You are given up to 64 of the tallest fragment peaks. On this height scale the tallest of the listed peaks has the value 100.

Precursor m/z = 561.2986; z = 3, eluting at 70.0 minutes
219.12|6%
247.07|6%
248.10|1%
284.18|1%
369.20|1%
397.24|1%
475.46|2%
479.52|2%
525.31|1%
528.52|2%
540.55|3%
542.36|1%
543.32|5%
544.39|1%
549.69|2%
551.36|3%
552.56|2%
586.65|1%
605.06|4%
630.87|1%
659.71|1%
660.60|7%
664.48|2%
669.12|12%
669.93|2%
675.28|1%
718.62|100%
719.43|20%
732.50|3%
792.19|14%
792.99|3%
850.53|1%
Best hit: VFVQEGIYDQVEKK
Conf.: highly likely, 90%
Could also be: none close
Modified residues: none
Intensity explained: 70%
Order not shown by the fragments: G6-K14
Annotated peaks:
  219.12 a2
  247.07 b2
  479.52 y12(3+)
  528.52 y13(3+)
  540.55 y9(2+)
  605.06 y10(2+)
  669.12 y11(2+)
  718.62 y12(2+)
  792.19 y13(2+)

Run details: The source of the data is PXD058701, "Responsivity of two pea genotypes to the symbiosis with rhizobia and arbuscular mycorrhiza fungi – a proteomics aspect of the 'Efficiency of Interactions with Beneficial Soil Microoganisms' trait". In terms of species, the sample is from Lathyrus oleraceus. Conditions of this sample: strain: k-3358 (low responsive); material: root; treatment: non-inoculated control; time: 4 weeks growth; medium: non-sterile soil. Protease used: trypsin. MS/MS on LTQ Orbitrap, fragmentation by CID. Fragment masses are of low resolution, good to about 0.5 m/z.